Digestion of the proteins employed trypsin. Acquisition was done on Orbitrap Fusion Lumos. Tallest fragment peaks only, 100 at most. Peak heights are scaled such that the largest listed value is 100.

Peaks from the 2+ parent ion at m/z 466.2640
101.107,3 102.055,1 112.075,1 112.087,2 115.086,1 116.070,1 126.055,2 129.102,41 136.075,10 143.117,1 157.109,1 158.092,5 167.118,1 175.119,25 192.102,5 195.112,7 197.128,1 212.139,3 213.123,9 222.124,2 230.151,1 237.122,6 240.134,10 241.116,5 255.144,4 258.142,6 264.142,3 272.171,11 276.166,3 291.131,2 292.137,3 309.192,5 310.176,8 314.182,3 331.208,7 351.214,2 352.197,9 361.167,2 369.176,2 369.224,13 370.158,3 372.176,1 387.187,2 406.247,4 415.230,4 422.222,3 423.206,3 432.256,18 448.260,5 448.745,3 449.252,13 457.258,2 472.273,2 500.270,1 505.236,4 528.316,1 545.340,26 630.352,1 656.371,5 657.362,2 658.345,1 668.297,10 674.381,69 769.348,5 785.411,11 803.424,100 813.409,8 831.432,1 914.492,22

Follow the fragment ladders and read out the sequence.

Since the precursor at m/z 466.2640 has charge 2+, its neutral mass is 930.513 Da.

y ladder, read from the C-terminal end, beginning with water plus a proton (19.018):
y1 175.119: +156.101 = R
y 331.208: +156.089 = tentatively R, or G + V, order unknown
y 432.256: +101.048 = T
y 545.340: +113.084 = L/I
y 674.381: +129.041 = E
y 803.424: +129.043 = E
Mass difference, last y ion to MH+: 128.10 = K

In the b series, reading runs from the N-terminus and begins at a proton (1.007):
b2 258.142: +257.135 = tentatively A + W, or E + K, or R + T, order unknown
b3 387.187: +129.045 = E
b4 500.270: +113.083 = L/I
b6 658.345: +158.075 = tentatively A + S, or G + T, order unknown
From the end of the b ladder to the whole peptide (MH+, less water): 255.17 = tentatively R + V, order unknown

Across the two ladders, b 658.345 to the complement of y 331.208: 57.03 = G
Across the two ladders, b 658.345 to the complement of y 175.119: 99.06 = V

Answer: the peptide is KEELTGVR, with calculated mass 930.513 Da. The masses do not tell L from I, so that choice is not read from the ladders.

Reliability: 99%
Peak labels:
101.107	a1
102.055	imm E
112.087	imm R-NH3
157.109	y1-H2O
158.092	y1-NH3
175.119	y1
230.151	a2
240.134	b2-H2O
241.116	b2-NH3
258.142	b2
314.182	y3-NH3
331.208	y3
369.176	b3-H2O
370.158	b3-NH3
372.176	int(EEL)
387.187	b3
415.230	y4-NH3
432.256	y4
457.258	parent-H2O(2+)
472.273	a4
500.270	b4
528.316	y5-NH3
545.340	y5
656.371	y6-H2O
658.345	b6
674.381	y6
785.411	y7-H2O
803.424	y7